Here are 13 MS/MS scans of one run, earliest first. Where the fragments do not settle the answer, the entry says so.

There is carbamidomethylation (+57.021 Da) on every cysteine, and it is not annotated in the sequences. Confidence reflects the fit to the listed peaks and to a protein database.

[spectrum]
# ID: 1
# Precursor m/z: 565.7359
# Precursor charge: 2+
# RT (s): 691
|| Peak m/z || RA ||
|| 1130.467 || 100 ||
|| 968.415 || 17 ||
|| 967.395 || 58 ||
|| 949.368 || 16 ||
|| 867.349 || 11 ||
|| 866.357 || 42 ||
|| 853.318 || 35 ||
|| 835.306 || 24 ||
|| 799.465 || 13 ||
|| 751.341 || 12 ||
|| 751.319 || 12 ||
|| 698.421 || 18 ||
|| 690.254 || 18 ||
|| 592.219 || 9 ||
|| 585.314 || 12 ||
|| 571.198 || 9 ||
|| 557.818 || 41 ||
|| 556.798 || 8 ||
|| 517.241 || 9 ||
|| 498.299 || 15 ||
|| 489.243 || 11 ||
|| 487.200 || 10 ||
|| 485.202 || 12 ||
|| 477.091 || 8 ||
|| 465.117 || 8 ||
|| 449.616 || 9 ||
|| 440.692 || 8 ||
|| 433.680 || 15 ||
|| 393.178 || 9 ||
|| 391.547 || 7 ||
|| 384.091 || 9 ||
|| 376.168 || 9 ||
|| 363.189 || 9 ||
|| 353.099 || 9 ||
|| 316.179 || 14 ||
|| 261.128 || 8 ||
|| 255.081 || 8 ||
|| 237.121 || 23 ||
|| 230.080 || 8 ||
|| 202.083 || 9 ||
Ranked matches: {"YTDDDKDMK": "near certain, 99%"}
Fragment assignments: {"y3 +DMK": 393.18, "y6 +DDK": 751.32, "y6^2+": 376.17, "y7 +D": 866.36, "y7^2+": 433.68, "y8 +T": 967.40, "b7": 853.32, "y2-NH3": 261.13, "b7-H2O": 835.31, "a2": 237.12, "prec": 1130.47}

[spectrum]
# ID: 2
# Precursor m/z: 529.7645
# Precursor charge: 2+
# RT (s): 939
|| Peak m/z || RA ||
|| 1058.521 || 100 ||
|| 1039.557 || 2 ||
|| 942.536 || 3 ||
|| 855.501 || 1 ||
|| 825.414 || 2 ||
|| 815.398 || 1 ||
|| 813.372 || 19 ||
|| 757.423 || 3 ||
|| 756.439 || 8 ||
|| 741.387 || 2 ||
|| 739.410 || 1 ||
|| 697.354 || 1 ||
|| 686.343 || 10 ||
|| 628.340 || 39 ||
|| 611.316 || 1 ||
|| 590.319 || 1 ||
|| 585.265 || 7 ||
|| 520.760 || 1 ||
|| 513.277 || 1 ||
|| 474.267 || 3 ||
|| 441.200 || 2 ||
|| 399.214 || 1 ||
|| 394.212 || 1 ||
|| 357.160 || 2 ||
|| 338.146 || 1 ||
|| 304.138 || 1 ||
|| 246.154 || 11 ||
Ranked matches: {"SERPDLDAR": "very likely, 90%"}
Fragment assignments: {"y2 +AR": 246.15, "y4 +LD": 474.27, "y6 +PD": 686.34, "b5": 585.27, "b7 +LD": 813.37, "y7-NH3": 825.41, "prec-H2O^2+": 520.76, "prec": 1058.52, "PDLD internal": 441.20}
Likely co-fragmented peptide: DSVKPLNER (2+), giving y5 628.34, y6 756.44, y7 855.50, y8 942.54

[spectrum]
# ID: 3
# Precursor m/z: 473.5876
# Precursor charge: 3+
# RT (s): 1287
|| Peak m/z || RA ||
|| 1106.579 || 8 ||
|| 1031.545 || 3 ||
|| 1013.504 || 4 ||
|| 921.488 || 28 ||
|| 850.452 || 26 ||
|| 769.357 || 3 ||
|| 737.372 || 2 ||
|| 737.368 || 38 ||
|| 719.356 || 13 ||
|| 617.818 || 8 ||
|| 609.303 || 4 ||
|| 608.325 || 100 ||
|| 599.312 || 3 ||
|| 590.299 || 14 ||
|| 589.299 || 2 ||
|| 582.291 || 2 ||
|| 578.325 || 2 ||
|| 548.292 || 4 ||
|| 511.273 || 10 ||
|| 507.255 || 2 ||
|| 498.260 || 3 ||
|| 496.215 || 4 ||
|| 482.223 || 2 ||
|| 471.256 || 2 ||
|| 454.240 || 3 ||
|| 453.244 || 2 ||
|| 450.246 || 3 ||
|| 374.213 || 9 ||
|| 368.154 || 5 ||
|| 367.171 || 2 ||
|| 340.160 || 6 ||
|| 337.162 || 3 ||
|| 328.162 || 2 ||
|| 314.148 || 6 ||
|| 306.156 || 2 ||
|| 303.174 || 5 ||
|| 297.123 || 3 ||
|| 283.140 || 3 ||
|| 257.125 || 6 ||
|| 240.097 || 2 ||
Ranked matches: {"AIGAGQALEPHAQR": "near certain, 99%"}
Fragment assignments: {"y2 +QR": 303.17, "y3 +A": 374.21, "y4 +H": 511.27, "y5 +P": 608.33, "y6 +E": 737.37, "y7 +L": 850.45, "y8 +A": 921.49, "y10 +GQ": 1106.58, "y11^2+ +A": 589.30, "y12^2+ +G": 617.82, "b6": 498.26, "y6-H2O": 719.36, "y9-H2O": 1031.55, "y12-NH3^2+": 609.30, "AGQ internal": 257.13, "PHA internal": 306.16, "AGQA internal": 328.16, "HAQ internal": 337.16}

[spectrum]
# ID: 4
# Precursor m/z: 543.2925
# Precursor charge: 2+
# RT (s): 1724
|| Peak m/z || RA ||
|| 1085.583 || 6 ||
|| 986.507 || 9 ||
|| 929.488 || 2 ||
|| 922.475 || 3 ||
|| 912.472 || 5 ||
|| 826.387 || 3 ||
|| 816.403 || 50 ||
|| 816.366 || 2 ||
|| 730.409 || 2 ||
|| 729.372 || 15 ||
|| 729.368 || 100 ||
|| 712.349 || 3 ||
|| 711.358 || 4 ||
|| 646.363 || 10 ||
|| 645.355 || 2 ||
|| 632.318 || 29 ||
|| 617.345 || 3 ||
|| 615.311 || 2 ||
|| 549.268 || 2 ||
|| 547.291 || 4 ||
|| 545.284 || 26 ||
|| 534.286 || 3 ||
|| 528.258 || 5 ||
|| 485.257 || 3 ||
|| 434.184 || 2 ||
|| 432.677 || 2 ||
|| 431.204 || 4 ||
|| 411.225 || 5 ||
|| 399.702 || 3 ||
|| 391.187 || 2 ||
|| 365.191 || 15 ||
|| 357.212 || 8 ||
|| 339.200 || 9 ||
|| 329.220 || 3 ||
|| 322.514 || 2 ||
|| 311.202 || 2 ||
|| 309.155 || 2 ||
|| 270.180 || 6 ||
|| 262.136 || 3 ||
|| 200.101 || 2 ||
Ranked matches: {"VGLSPSPCLR": "near certain, 99%"}
Fragment assignments: {"y4": 545.28, "y5 +S": 632.32, "y6 +P": 729.37, "y6^2+": 365.19, "y7 +S": 816.40, "y8 +L": 929.49, "y9 +G": 986.51, "b3 +VGL": 270.18, "b4 +S": 357.21, "y3-NH3": 431.20, "y4-NH3": 528.26, "y6-H2O": 711.36, "y6-NH3": 712.35, "y7-H2O^2+": 399.70, "y8-NH3": 912.47, "b4-H2O": 339.20, "a4": 329.22, "prec-H2O^2+": 534.29, "prec": 1085.58}

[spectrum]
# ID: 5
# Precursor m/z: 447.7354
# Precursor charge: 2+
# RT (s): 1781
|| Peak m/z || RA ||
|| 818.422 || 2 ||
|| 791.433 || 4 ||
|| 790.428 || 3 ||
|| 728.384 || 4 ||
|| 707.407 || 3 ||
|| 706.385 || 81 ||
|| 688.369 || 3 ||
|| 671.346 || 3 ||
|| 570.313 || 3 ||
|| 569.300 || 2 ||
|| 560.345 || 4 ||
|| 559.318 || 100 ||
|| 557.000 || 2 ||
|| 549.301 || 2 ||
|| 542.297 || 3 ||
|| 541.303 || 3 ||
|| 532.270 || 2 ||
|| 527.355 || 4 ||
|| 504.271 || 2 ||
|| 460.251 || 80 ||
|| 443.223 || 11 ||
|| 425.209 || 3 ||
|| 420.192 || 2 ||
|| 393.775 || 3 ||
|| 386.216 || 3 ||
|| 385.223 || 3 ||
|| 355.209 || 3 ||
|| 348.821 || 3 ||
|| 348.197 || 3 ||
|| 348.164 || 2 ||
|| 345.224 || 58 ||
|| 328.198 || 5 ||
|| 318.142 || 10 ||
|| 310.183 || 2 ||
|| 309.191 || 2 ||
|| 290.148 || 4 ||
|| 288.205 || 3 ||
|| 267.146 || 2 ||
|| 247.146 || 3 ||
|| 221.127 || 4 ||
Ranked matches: {"STFVDGLR": "near certain, 99%"}
Fragment assignments: {"y2 +LR": 288.21, "y3 +G": 345.22, "y4 +D": 460.25, "y5 +V": 559.32, "y6 +F": 706.39, "y3-NH3": 328.20, "y4-NH3": 443.22, "y5-H2O": 541.30, "y5-NH3": 542.30, "y6-H2O": 688.37, "b3-H2O": 318.14}

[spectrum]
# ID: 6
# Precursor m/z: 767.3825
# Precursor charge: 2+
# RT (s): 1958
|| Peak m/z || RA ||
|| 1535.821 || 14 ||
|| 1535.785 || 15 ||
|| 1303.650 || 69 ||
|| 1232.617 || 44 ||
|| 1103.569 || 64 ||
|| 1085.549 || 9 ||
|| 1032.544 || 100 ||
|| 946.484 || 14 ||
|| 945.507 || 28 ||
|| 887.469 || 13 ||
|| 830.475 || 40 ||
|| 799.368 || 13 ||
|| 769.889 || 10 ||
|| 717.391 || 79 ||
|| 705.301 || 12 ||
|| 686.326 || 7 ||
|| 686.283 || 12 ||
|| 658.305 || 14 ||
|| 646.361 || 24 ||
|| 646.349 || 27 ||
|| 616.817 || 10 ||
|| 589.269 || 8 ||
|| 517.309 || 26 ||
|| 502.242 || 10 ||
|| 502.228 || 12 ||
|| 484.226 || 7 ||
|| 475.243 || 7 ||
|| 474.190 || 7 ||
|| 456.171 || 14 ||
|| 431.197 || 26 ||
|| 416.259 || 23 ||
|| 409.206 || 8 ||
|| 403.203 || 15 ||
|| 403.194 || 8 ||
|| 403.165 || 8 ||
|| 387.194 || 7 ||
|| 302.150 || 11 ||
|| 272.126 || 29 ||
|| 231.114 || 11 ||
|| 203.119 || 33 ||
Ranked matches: {"MVAEASDLAETQLR": "near certain, 99%"}
Fragment assignments: {"y3 +QLR": 416.26, "y4 +T": 517.31, "y5 +E": 646.35, "y6 +A": 717.39, "y7 +L": 830.48, "y8 +D": 945.51, "y9 +S": 1032.54, "y10 +A": 1103.57, "y11 +E": 1232.62, "y11^2+": 616.82, "y12 +A": 1303.65, "b2 +MV": 231.11, "b3 +A": 302.15, "b4 +E": 431.20, "b5 +A": 502.23, "b6 +S": 589.27, "y10-H2O": 1085.55, "b5-H2O": 484.23, "b7-H2O": 686.28, "b8-H2O": 799.37, "a2": 203.12, "a4": 403.20, "AEA internal": 272.13}

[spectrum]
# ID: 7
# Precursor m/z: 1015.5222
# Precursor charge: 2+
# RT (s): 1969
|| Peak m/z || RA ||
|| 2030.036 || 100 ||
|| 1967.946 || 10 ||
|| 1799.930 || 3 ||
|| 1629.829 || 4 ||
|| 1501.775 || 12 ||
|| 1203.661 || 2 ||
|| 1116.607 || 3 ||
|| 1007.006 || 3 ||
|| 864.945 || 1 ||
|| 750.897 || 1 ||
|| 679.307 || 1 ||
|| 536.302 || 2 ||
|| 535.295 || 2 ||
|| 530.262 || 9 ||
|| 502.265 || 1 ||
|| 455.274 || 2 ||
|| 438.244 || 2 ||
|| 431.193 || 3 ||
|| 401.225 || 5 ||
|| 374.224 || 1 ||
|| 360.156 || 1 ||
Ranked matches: {"MVAVEPEASPVLSGGAPGPHK": "very likely, 90%"}
Fragment assignments: {"y4": 438.24, "y5 +P": 535.30, "y12": 1116.61, "y13 +S": 1203.66, "y16^2+ +PEA": 750.90, "y17 +E": 1629.83, "y18^2+ +V": 864.95, "y19 +A": 1799.93, "b4": 401.23, "b5 +E": 530.26, "a5": 502.27, "prec-NH3^2+": 1007.01, "prec": 2030.04}

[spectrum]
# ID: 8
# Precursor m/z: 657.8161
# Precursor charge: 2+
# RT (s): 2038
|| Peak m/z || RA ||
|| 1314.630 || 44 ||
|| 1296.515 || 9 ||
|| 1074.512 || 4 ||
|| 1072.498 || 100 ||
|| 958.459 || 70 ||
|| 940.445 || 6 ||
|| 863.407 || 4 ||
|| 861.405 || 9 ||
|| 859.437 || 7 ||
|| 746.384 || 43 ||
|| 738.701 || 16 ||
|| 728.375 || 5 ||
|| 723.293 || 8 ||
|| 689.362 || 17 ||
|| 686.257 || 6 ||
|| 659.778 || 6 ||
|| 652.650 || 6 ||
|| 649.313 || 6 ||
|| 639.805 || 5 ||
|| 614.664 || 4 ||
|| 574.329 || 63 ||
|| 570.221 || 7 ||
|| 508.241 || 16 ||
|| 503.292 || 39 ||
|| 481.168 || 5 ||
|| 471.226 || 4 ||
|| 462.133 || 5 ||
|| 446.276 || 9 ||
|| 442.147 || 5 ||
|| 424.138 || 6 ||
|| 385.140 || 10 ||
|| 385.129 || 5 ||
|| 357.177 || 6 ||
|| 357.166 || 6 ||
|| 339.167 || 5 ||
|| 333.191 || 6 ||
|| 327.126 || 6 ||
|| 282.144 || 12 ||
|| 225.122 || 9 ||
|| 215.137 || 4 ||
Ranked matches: {"[Gln->pyro-Glu]-QTGGEFHIGVMR": "toss-up, 60%", "other": "toss-up, 40%"}
Fragment assignments: {"b4": 327.13, "prec-NH3^2+": 649.31, "prec": 1314.63}

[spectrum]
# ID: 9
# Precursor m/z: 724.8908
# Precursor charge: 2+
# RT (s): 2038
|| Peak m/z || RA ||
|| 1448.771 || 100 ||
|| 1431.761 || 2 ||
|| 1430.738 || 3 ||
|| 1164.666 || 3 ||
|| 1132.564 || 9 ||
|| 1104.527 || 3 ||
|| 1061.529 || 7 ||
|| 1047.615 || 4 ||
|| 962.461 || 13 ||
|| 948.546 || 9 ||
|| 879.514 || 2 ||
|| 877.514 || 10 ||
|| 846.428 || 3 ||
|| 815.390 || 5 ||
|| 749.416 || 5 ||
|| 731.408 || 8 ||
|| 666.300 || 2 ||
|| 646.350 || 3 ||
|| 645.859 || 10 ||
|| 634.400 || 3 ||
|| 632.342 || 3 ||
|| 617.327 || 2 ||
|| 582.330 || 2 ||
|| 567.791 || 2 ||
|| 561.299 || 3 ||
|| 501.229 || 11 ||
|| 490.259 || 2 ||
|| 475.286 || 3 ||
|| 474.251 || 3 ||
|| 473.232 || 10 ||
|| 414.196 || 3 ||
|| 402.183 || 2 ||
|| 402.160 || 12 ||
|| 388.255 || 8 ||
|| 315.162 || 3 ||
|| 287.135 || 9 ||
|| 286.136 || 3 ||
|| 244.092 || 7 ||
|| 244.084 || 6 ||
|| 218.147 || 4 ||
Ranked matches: {"SAQDVAKDFVAVAK": "near certain, 99%"}
Fragment assignments: {"y2 +AK": 218.15, "y4 +AV": 388.26, "y6 +FV": 634.40, "y7 +D": 749.42, "y8 +K": 877.51, "y9 +A": 948.55, "y10 +V": 1047.62, "y12^2+ +QD": 645.86, "b3 +SAQ": 287.14, "b4 +D": 402.16, "b5 +V": 501.23, "b8 +AKD": 815.39, "b9 +F": 962.46, "b10 +V": 1061.53, "b11 +A": 1132.56, "y7-H2O": 731.41, "a5": 473.23, "prec": 1448.77, "QD internal": 244.09, "AQDV internal": 414.20}

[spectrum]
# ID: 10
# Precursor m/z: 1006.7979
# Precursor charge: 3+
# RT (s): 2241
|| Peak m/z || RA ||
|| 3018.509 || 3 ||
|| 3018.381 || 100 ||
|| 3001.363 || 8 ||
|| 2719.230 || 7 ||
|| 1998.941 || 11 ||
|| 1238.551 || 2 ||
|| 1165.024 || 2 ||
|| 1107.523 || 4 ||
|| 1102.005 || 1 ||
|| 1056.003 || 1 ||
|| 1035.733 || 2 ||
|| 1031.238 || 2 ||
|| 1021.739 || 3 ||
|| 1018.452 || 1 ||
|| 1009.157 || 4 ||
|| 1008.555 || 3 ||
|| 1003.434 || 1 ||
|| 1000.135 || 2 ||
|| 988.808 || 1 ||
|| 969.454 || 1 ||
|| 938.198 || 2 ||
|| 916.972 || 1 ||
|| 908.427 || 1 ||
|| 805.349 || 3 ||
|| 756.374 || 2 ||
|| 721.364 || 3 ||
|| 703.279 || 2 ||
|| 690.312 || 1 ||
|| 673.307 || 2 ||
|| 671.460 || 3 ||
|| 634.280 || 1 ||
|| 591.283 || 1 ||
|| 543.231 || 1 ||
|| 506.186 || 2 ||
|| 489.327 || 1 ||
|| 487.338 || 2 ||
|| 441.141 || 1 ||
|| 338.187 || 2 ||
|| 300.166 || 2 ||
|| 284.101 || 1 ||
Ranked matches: {"LWNEFDSQPAGDFAHDDSDEAALALRK": "very likely, 90%"}
Fragment assignments: {"y4": 487.34, "y6 +AL": 671.46, "y14^2+": 756.37, "y19": 1998.94, "y21^2+ +SQ": 1107.52, "y22^2+ +D": 1165.02, "y23^2+ +F": 1238.55, "y25 +NE": 2719.23, "b2 +LW": 300.17, "b5 +NEF": 690.31, "b6 +D": 805.35, "b5-NH3": 673.31, "b8-NH3": 1003.43, "prec": 3018.38, "NEFD internal": 506.19}

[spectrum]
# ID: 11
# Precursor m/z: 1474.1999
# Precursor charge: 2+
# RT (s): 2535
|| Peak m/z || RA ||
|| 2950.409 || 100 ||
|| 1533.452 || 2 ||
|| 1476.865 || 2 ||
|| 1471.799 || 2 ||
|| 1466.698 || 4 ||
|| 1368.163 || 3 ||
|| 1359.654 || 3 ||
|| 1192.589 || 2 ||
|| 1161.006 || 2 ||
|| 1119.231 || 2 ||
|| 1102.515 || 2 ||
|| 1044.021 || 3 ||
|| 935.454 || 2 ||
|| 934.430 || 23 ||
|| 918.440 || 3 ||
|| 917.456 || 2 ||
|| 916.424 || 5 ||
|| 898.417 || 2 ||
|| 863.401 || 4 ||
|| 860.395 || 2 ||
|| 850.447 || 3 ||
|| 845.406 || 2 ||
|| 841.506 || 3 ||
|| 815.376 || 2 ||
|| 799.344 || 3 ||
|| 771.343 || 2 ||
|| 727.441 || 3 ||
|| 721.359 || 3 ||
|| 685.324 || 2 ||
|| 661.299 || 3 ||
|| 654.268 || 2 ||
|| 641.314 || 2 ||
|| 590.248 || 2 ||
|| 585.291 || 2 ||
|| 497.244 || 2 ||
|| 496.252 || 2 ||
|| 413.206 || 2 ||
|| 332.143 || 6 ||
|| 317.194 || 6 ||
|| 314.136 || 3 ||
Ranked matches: {"TETVTETTAPASPEADVQGPDFAAMLAAR": "very likely, 90%"}
Fragment assignments: {"y3 +AAR": 317.19, "y8": 850.45, "b3 +TET": 332.14, "b6 +VTE": 661.30, "b8 +TT": 863.40, "b9 +A": 934.43, "b11 +PA": 1102.52, "b3-H2O": 314.14, "b4-H2O": 413.21, "b9-H2O": 916.42}

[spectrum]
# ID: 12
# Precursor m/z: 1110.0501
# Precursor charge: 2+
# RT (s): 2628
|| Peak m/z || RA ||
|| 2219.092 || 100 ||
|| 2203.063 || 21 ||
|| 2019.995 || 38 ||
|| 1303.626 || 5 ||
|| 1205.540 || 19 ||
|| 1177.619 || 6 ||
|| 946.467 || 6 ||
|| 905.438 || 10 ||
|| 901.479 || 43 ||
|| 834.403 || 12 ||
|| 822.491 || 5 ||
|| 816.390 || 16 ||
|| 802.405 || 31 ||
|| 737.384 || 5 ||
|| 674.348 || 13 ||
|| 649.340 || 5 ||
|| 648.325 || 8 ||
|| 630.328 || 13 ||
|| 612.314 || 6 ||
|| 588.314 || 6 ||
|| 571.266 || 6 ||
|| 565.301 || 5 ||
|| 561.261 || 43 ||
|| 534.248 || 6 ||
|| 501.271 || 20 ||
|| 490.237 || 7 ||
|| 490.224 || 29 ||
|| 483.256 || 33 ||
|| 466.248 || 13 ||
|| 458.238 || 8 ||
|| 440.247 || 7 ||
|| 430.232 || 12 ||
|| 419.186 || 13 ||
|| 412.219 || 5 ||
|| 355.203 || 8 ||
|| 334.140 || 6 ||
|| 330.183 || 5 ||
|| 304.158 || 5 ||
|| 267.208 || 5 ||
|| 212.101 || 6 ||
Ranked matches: {"TVQTAFGEADNALVQLAADER": "near certain, 99%"}
Fragment assignments: {"y2 +ER": 304.16, "y3 +D": 419.19, "y4 +A": 490.22, "y5 +A": 561.26, "y6 +L": 674.35, "y7 +Q": 802.41, "y8 +V": 901.48, "b4": 430.23, "b5 +A": 501.27, "b6 +F": 648.33, "b8 +GE": 834.40, "b9 +A": 905.44, "b12 +DNA": 1205.54, "b4-H2O": 412.22, "b5-H2O": 483.26, "b6-H2O": 630.33, "b8-H2O": 816.39, "prec": 2219.09, "FGE internal": 334.14}

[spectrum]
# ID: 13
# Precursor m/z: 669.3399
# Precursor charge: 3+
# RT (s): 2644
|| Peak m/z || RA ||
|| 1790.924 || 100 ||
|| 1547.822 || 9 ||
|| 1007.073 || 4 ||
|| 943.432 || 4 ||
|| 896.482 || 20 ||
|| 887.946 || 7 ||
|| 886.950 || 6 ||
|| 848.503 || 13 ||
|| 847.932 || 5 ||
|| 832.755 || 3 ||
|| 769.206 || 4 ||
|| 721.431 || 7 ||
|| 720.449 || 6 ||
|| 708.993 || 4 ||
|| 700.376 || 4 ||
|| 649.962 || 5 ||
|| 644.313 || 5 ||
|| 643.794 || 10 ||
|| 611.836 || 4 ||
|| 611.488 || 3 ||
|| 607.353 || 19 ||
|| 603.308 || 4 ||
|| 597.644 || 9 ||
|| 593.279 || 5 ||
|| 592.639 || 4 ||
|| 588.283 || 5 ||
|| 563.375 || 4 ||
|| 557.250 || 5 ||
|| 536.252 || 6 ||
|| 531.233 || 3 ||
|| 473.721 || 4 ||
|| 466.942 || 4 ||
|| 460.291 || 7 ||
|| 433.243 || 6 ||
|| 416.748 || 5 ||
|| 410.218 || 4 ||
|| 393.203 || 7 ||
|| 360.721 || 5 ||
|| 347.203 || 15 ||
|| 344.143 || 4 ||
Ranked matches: {"TNPFFDHAEVQLFLATR": "very likely, 90%"}
Fragment assignments: {"y3 +ATR": 347.20, "y4 +L": 460.29, "y5 +F": 607.35, "y6 +L": 720.45, "y6^2+": 360.72, "y7 +Q": 848.50, "y12^2+": 700.38, "y15 +PFF": 1790.92, "y15^3+": 597.64, "b11^2+": 643.79, "y15-H2O^2+": 886.95, "FLAT internal": 433.24}

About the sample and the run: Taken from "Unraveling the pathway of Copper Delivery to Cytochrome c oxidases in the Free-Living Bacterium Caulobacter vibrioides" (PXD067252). Organism of origin: Caulobacter vibrioides NA1000. The study examines how Caulobacter vibrioides delivers copper to its aa3-type and cbb3-type cytochrome c oxidases, including the roles of the FixI ATPase, the PccA chaperone, CtaG and the outer membrane receptor TccA. Label-free proteomics compared whole-cell proteomes of wild type and Cu-trafficking or oxidase mutants, and of cells grown aerobically or microaerobically in PYE medium. Experimental condition: strain: NA1000; material: whole cells. Cleavage enzyme: trypsin. Measured on timsTOF Pro.